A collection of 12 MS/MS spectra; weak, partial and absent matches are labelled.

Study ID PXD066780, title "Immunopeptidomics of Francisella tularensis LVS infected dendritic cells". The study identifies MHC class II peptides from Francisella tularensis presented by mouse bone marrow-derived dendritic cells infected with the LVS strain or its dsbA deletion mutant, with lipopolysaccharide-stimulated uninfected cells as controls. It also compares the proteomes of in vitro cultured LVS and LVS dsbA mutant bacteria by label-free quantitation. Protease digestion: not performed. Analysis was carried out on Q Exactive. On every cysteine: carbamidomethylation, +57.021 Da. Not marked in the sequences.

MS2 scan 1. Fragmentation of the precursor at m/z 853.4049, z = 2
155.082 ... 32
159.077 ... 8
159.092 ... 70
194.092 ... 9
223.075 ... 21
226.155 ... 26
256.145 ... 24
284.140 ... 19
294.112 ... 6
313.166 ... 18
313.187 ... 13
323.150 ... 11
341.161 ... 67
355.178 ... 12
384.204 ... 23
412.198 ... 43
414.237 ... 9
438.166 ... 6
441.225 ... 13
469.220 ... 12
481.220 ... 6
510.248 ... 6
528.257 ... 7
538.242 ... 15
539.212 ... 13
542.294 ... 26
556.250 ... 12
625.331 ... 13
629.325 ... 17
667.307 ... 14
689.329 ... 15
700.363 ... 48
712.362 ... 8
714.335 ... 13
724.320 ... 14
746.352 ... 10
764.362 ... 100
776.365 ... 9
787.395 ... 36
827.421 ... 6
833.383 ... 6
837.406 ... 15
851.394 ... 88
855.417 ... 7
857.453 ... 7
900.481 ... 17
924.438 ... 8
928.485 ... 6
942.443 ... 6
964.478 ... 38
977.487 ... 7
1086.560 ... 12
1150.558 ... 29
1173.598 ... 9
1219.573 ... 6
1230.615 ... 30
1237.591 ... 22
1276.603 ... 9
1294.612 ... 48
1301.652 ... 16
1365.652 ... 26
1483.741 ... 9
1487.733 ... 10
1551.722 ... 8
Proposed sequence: SSAKTAMSSWLSTFTT
P(correct): 0.30
Alternatives: HEFRDGLSGRLQM(+15.99)GS, 0.30; anything else, 0.40
Matched peaks for the leading candidate:
ion	m/z
b8	764.362
b9	851.394
immonium W	159.092
b11	1150.558
b12	1237.591
b8-H2O	746.352
b9-H2O	833.383
b12-H2O	1219.573

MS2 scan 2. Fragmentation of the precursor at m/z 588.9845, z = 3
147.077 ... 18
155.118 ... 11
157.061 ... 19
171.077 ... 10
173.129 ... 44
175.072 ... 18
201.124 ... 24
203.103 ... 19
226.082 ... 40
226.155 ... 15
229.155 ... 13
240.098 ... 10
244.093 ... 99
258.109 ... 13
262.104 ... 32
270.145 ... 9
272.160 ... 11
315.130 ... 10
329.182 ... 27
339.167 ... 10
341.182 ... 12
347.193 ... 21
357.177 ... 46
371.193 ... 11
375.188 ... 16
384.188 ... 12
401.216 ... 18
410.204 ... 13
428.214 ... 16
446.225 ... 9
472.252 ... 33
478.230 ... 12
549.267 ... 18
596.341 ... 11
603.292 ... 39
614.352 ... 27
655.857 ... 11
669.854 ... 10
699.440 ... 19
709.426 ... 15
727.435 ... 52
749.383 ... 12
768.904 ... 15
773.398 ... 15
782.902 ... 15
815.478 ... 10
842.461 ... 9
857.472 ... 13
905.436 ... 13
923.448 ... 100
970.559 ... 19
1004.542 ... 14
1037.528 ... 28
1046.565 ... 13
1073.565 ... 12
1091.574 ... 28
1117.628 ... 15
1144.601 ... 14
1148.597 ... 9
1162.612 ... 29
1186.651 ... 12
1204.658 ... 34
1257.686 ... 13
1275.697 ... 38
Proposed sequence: SSSIASFKDPKISTSLP
P(correct): 0.90
Calculated mass: 1763.9305 Da | Backbone bonds with an ion: 7 of 16
Matched peaks:
ion	m/z
b9	923.448
b3-H2O	244.093
y7-H2O	727.435
b4-H2O	357.177
b3	262.104
PKISTS internal	614.352
a4	347.193
b2-H2O	157.061
a2	147.077
b2	175.072
b5-H2O	428.214
b4	375.188
b15 2+	768.904
y2	229.155
b9-H2O	905.436
KDP internal	341.182
SFKD internal	478.230
SIA internal	272.160
b5	446.225
b11	1148.597

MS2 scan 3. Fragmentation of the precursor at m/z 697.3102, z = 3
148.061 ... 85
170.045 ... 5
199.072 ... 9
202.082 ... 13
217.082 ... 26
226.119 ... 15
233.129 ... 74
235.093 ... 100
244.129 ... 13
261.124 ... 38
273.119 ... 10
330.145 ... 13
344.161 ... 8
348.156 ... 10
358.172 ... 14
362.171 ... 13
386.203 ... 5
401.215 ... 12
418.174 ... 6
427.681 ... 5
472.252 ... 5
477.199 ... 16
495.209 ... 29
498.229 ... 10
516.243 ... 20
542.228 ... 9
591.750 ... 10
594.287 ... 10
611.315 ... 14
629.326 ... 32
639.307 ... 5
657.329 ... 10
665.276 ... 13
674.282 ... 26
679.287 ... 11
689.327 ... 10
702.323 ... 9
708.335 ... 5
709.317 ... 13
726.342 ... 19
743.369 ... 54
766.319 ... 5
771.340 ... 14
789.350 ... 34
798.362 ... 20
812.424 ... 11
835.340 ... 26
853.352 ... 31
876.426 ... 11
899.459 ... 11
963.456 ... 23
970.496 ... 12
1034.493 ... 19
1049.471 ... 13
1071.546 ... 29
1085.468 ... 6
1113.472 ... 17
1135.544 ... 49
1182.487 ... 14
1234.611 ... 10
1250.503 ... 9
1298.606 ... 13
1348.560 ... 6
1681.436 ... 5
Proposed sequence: no reliable match

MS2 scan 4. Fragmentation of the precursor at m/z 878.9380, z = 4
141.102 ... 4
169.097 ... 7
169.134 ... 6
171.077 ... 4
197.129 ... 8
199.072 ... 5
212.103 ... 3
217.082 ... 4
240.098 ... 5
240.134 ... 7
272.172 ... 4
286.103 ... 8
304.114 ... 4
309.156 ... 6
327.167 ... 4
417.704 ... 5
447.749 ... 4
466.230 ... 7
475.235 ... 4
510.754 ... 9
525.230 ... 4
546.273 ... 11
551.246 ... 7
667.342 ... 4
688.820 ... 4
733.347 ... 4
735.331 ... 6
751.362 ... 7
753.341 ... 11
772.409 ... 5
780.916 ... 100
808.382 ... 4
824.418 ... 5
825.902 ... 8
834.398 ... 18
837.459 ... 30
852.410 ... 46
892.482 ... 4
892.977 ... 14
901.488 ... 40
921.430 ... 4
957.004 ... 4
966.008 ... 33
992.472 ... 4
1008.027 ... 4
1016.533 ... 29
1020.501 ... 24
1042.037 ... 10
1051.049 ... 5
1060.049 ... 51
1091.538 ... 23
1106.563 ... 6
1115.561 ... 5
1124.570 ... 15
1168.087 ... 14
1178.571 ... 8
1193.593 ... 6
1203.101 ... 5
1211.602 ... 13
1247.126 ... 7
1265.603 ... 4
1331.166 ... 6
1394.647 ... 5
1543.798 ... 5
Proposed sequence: unidentified

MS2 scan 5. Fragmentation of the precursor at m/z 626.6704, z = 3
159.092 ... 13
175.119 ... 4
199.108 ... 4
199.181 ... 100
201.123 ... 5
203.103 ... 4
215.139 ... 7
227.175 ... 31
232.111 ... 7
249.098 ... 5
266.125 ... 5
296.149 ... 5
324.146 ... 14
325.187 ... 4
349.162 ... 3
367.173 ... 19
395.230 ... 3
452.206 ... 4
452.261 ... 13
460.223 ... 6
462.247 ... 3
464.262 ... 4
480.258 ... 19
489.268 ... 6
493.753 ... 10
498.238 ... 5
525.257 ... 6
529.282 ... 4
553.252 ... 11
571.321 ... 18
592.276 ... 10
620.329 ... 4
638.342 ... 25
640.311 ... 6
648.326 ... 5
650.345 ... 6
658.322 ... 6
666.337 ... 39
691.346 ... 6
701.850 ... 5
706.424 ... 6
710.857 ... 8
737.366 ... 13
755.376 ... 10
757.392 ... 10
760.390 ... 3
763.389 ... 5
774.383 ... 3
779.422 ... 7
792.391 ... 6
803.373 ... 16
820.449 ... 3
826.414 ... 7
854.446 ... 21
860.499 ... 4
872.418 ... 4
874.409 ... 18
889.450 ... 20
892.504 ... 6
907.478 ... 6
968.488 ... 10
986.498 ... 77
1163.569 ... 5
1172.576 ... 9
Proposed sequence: none found

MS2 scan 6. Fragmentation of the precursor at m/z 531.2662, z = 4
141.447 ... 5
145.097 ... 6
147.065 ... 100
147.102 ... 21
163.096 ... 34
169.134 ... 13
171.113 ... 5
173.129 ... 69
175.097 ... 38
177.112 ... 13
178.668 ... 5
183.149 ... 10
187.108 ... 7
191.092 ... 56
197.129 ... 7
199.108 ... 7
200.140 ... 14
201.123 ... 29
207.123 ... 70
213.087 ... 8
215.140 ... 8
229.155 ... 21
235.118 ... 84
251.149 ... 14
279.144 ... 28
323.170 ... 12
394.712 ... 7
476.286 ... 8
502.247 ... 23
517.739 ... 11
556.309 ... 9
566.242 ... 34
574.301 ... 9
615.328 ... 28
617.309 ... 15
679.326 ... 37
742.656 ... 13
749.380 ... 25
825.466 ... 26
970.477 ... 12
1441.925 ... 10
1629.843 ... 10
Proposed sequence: no peptide assigned

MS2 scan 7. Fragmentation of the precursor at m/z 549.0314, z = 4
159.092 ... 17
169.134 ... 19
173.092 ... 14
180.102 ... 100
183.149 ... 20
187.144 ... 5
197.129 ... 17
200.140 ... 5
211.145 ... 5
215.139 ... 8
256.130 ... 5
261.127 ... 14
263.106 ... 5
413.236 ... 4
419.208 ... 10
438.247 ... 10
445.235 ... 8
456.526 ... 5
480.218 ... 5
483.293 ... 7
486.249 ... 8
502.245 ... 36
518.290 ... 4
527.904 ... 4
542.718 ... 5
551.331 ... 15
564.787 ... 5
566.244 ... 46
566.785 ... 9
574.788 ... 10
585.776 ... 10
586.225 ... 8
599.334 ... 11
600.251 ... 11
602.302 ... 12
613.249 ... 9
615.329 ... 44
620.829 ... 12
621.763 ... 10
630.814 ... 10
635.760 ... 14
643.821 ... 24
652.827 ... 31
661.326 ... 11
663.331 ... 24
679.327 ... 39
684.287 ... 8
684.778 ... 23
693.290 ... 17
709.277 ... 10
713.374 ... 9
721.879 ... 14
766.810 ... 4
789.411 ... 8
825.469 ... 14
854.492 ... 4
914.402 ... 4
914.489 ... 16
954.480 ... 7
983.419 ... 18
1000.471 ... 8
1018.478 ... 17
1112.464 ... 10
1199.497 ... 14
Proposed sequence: not identified

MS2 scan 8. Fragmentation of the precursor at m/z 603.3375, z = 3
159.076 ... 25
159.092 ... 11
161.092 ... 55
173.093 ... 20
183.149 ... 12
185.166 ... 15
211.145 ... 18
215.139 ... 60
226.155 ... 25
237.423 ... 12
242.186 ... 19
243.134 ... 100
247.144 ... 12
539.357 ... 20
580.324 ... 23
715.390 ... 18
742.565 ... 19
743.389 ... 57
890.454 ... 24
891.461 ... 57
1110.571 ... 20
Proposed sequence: no reliable match

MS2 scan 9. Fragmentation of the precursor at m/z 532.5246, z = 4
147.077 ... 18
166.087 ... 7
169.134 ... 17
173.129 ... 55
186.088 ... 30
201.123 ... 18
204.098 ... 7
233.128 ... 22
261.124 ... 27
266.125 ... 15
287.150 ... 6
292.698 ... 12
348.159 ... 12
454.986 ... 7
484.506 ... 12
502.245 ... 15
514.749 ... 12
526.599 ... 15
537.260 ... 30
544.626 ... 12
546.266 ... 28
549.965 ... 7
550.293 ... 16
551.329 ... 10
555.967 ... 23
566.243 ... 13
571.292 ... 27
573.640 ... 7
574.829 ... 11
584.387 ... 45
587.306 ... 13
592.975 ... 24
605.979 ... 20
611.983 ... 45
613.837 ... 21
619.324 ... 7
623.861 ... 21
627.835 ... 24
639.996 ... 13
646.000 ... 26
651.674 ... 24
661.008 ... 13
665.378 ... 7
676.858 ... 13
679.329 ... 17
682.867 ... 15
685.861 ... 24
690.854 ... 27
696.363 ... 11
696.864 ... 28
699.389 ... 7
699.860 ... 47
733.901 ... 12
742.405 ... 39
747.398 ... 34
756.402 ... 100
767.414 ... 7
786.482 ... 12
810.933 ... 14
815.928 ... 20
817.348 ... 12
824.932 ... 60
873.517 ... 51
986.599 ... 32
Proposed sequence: no reliable match

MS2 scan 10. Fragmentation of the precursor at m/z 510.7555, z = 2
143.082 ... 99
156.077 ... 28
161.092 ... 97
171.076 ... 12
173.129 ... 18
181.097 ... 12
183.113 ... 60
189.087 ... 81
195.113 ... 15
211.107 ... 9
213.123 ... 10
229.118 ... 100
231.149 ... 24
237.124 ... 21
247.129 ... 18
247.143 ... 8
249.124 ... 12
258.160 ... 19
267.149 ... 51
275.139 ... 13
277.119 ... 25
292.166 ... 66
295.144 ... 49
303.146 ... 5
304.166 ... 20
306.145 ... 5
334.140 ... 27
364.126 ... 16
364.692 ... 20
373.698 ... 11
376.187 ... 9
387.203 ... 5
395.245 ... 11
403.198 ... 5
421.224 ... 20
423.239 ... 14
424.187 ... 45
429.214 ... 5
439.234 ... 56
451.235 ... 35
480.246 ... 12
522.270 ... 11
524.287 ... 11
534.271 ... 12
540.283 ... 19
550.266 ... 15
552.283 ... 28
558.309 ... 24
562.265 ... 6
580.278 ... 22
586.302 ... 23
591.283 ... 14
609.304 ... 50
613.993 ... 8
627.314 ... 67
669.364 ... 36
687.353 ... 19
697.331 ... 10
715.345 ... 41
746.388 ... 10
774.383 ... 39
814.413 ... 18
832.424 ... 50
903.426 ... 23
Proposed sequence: unidentified

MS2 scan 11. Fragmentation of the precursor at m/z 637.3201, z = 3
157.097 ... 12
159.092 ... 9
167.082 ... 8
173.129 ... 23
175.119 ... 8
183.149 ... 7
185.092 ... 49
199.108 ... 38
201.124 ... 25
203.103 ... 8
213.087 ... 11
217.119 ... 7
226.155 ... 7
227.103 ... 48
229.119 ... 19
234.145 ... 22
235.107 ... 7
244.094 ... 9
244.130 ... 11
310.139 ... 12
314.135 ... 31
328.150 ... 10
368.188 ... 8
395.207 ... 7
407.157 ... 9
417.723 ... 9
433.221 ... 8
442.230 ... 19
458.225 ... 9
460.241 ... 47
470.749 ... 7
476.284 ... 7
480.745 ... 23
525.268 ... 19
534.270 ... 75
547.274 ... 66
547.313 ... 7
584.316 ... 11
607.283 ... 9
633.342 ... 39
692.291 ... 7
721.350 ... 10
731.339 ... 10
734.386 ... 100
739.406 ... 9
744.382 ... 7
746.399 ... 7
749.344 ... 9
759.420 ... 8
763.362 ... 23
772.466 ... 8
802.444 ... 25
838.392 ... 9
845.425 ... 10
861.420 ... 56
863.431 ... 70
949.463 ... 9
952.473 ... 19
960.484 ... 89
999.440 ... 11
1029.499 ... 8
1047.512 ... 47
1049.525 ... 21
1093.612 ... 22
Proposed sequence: SPPRQAPEPSLFFQDPP
P(correct): 0.55
Alternatives: anything else, 0.45
Matched peaks:
ion	m/z
b7	734.386
b9	960.484
b8	863.431
b2	185.092
b10	1047.512
EPS internal	314.135
b9 2+	480.745
y3-H2O	310.139
a2	157.097
y3	328.150
b8-H2O	845.425
b2-H2O	167.082
b10-H2O	1029.499

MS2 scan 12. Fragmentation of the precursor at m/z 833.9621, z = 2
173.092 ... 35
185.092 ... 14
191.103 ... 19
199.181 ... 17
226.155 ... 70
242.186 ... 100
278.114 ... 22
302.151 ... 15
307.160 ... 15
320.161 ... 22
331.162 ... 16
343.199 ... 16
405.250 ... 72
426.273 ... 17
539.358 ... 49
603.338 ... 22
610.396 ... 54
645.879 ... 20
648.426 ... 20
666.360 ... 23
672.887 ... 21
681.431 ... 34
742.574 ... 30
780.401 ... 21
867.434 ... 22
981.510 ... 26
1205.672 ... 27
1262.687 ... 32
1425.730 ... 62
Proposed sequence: unassigned